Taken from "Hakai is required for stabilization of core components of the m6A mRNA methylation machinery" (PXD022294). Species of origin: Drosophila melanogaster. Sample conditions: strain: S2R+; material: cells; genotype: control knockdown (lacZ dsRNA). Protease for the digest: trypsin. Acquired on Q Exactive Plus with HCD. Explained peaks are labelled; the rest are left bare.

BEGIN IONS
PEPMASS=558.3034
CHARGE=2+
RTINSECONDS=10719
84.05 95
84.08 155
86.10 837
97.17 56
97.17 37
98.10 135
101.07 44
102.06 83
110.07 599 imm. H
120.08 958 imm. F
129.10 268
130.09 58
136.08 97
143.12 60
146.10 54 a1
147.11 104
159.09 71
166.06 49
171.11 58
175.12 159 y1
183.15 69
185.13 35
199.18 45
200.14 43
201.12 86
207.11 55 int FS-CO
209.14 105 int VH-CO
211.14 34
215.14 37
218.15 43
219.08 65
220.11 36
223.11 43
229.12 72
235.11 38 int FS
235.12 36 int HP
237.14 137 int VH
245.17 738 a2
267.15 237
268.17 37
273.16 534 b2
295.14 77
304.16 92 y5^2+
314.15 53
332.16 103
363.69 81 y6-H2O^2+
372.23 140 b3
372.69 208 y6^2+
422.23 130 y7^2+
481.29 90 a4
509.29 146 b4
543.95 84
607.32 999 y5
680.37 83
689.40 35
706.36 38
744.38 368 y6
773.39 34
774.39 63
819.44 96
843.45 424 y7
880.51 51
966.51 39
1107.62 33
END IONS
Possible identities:
- (+26)-FVVHPFSTR 70%
Neutral mass: 1114.592 Da